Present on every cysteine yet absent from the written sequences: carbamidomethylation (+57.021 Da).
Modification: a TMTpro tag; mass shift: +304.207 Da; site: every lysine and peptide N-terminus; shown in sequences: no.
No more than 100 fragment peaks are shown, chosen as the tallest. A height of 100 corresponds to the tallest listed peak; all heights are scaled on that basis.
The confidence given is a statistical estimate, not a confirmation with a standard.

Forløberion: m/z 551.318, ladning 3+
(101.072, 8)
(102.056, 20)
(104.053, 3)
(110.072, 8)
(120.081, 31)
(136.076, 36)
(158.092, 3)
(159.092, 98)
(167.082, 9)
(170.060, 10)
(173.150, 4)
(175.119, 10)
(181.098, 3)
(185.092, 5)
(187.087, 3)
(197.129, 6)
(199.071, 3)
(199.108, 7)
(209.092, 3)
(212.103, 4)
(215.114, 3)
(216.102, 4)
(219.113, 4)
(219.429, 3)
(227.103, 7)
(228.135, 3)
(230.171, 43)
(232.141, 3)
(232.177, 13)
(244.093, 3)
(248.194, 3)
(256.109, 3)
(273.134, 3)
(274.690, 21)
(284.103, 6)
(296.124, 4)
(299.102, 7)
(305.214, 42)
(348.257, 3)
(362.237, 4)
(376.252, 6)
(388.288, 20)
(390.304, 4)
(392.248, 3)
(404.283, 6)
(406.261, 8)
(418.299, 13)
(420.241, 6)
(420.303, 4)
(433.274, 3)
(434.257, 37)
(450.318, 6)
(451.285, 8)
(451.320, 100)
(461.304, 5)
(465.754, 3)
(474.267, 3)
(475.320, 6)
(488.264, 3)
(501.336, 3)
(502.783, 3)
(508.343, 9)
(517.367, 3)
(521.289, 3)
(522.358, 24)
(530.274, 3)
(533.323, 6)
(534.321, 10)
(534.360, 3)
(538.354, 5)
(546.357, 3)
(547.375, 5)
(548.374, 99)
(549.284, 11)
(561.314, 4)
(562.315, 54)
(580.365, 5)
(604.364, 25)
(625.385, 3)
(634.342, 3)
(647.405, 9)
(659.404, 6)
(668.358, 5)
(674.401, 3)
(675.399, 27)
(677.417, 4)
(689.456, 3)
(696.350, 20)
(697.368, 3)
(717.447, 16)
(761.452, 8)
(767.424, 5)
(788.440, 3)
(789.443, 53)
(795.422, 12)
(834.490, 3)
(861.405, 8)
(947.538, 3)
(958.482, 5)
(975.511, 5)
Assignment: EQLNWEPK, probability 0.99
Formula: C63[13C]14H120N14[15N]4O21; Calculated monoisotopic mass: 1650.9227 Da; Matched intensity: 53%; Bond coverage: 7 of 7; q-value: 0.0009; Observed mass: 1650.932 Da; Order not shown by the fragments: none
Peak assignments: 101.072: immonium Q, 102.056: immonium E, 159.092: immonium W, 199.108: internal-EP-CO, 209.092: internal-EP-H2O, 227.103: internal-EP, 228.135: internal-LN, 274.690: y2++, 305.214: whole tag, 406.261: a1, 434.257: b1, 451.320: y1, 534.321: a2, 548.374: y2, 562.315: b2, 647.405: a3, 659.404: y3-H2O, 675.399: b3, 677.417: y3, 761.452: a4, 789.443: b4

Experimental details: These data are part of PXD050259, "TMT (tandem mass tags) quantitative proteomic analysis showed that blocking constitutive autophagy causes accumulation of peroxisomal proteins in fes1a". Sample species: Arabidopsis thaliana. Sample conditions: material: seedlings; medium: MS solid medium. Digestion protease: trypsin. The instrument in this experiment was Q Exactive HF; ions were fragmented by HCD.